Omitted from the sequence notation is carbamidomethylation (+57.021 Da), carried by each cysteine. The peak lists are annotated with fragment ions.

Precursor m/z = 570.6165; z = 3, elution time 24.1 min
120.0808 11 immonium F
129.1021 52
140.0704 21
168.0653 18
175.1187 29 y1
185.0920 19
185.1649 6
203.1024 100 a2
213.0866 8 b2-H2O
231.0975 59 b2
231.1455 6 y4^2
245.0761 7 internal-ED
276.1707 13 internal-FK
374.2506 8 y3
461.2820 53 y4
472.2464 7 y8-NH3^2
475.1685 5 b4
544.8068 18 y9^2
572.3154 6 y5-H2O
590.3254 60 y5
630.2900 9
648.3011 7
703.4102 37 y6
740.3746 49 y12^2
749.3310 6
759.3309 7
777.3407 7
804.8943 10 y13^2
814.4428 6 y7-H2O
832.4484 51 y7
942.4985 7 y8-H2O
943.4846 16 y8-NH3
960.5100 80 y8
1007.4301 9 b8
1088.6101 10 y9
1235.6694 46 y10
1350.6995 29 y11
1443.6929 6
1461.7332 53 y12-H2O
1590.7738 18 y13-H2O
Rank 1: TEEDFKQELESAKR
Posterior probability: 99%
Modified residues: none; Chemical formula: C72H116N20O28; Mass error: +0.5 ppm; Matched intensity: 84%; Bonds covered: 12 of 13; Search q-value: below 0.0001; Organism: Sordaria macrospora; Observed mass: 1708.828 Da; Order taken from the database: A12-K13

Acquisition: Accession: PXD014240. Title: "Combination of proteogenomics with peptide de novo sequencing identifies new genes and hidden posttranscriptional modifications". The origin of the sample is Sordaria macrospora. Sample details: strain: R19027 (wild type); genotype: wild type; genome: PRJNA391581; material: mycelium; time: 7 days; medium: BMM liquid medium; method: trypsin digestion, pH 8. Enzyme: trypsin.